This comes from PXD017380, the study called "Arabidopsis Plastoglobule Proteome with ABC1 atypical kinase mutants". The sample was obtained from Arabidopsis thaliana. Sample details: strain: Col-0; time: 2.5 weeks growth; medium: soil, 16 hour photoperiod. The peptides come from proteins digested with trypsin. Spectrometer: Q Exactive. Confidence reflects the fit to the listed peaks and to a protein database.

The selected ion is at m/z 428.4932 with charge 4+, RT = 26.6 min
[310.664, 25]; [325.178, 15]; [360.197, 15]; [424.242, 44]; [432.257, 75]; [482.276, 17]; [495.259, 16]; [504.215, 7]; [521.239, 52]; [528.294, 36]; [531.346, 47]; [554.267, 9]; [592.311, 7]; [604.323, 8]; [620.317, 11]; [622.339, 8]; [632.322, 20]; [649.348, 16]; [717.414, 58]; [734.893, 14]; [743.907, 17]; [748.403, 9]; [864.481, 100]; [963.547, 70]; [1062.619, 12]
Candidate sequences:
#1 KPTANHVVFWVEKR - 90%
Monoisotopic mass: 1709.9366 Da; Mass error: +4.2 ppm; Bond coverage: 6 of 13; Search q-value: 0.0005; Order not shown by the fragments: P2-H6, W10-V11, E12-R14
Ion assignments: {"b(6)^2+": 325.178, "b(8)^2+": 424.242, "y(3)": 432.257, "y(7)^2+": 482.276, "b(5)-NH3": 495.259, "y(13)^3+": 528.294, "internal PTANHV": 620.317, "b(6)-NH3": 632.322, "b(6)": 649.348, "y(5)": 717.414, "y(12)-NH3^2+": 734.893, "y(6)": 864.481, "y(7)": 963.547, "y(8)": 1062.619}